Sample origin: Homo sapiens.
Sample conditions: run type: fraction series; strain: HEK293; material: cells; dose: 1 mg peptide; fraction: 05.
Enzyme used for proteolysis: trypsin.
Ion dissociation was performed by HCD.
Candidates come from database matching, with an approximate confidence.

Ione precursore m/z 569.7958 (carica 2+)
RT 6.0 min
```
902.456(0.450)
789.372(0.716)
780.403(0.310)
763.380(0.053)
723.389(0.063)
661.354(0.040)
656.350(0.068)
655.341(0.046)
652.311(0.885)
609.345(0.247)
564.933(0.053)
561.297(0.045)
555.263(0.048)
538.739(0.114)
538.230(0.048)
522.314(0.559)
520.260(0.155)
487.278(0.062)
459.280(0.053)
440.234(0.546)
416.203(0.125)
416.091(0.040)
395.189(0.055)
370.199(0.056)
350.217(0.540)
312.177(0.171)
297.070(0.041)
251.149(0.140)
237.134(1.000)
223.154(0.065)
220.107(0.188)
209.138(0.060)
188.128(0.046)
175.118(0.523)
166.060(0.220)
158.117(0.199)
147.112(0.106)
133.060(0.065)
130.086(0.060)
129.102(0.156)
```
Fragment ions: y1 (175.118); y2 (312.177); y4 (440.234); y5 (555.263); y6 (652.311); y7 (789.372); y7++ (395.189); y8 (902.456); y9++ (520.260); b2 (237.134); b3 (350.217); b4 (487.278); y5-NH3 (538.230); a2 (209.138); a4 (459.280); internal-HI-CO (223.154); internal-HI (251.149)
Best hit: VHIHPDAGHR (confidence 0.99)
Modifications: none; Elemental formula: C49H75N19O13; Precursor mass error: -1.9 ppm; Bond coverage: 8 of 9; From protein: Regulator of telomere elongation helicase 1 (RTEL1, Q9NZ71); Protein positions: 423-432; Precursor neutral mass: 1137.577 Da; Order not fixed by the main ion series: A7-G8